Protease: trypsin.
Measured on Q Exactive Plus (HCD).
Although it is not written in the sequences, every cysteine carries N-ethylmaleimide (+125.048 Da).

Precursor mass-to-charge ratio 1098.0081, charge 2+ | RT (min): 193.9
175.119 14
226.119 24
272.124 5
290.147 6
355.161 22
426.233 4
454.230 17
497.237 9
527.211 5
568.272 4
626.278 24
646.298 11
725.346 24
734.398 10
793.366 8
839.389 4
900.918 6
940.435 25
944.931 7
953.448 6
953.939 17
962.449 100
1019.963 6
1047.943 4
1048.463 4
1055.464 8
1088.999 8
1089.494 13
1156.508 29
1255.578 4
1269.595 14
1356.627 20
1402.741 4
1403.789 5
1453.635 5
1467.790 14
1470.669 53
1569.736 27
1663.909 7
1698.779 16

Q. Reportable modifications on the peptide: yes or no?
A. No modifications to list.

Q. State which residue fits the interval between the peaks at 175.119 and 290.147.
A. Observed difference: 115.028. Matching residue: aspartate (D). Residue mass: 115.027.

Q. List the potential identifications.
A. {"VGDPQEVNSITDFFCKDR": 0.99}

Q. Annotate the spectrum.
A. y15 2+ 962.45; y11 1470.67; y8 1156.51; y12 1569.74; y6 940.44; internal PQ 226.12; b6 626.28; b7 725.35; internal PQE 355.16; y10 1356.63; y15-NH3 2+ 953.94; internal PQEV 454.23; y13 1698.78; y1 175.12; y9 1269.60; precursor-NH3 2+ 1089.49; y4 646.30; b5 497.24; precursor-H2O 2+ 1089.00; y7 1055.46; y5 793.37; b16-NH3 2+ 944.93; y2 290.15; y16 2+ 1019.96; b3 272.12; y11-NH3 1453.64; b12 1255.58; internal PQEVN 568.27; b8 839.39

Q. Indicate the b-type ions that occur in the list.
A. b3, b5, b6, b7, b8 and b12.

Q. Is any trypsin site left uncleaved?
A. 1, namely after K16.

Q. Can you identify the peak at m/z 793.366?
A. The peak at m/z 793.366 is the ion y5, which here means the last 5 residues (FCKDR), charge 1+.